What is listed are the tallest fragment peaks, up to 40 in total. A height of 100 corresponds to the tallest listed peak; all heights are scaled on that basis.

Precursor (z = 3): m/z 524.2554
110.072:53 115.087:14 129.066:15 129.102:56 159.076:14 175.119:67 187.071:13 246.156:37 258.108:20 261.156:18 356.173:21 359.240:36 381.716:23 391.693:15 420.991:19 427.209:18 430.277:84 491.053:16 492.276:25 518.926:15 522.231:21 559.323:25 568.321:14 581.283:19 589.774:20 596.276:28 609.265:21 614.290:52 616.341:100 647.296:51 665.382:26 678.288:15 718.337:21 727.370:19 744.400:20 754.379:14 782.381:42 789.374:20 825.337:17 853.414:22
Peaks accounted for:
- y2 +NK, 261.156
- y6, 647.296
- y7 +A, 718.337
- y8 +A, 789.374
- b6, 614.290
- b7^2 +P, 356.173
- b8 +A, 782.381
- b8^2, 391.693
- b9 +A, 853.414
- b9^2, 427.209
- y1-18, 129.102
- b6-18, 596.276
- a8, 754.379
- int GAE, 258.108
ID: DSRPASPAAAGAEENK
Assignment confidence: fairly confident, 90%
Monoisotopic mass: 1569.7383 Da
Precursor error: +3.9 ppm
Explained intensity: 35%
Bonds covered: 6 of 15
Protein: Large ribosomal subunit protein uL4 (rplD, Q0RRS0)
Protein positions: 221-236

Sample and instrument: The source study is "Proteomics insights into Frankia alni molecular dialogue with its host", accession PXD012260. The biological material was derived from Frankia alni ACN14a. Sample details: strain: ACN14a. Proteins were cut into peptides with trypsin. Instrument = Q Exactive.